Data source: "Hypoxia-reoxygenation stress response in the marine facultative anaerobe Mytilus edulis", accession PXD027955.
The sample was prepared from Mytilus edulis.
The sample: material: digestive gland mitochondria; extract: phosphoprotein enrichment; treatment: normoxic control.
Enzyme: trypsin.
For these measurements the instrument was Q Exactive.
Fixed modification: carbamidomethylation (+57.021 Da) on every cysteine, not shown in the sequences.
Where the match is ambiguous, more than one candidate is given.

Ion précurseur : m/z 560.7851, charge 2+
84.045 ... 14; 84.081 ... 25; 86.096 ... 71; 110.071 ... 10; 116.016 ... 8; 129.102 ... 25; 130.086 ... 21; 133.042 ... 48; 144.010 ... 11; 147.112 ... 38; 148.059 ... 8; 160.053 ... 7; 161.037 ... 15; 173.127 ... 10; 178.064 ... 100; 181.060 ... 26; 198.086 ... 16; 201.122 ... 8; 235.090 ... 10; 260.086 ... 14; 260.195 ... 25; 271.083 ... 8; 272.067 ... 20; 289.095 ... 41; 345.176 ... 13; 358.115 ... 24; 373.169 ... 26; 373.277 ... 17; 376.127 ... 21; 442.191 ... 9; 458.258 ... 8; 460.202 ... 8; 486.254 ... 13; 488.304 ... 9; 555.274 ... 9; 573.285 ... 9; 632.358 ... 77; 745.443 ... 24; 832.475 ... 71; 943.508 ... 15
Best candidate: CQSIGSDLLK
Probability correct: 0.99
Mods: only the fixed ones | Theoretical neutral mass: 1119.5594 Da | Error: -3.4 ppm | Explained intensity: 71%
Fragment ions: [(147.112, "y1"), (260.195, "y2"), (373.277, "y3"), (488.304, "y4"), (632.358, "y6"), (745.443, "y7"), (832.475, "y8"), (289.095, "b2"), (376.127, "b3"), (129.102, "y1-18"), (130.086, "y1-17"), (943.508, "y9-17"), (271.083, "b2-18"), (272.067, "b2-17"), (358.115, "b3-18"), (133.042, "a1"), (173.127, "int SI-28"), (201.122, "int SI"), (260.086, "int GSD"), (345.176, "int SIGS"), (373.169, "int IGSD"), (84.045, "imm(Q-17)"), (84.081, "imm(K-17)"), (86.096, "imm(L/I)")]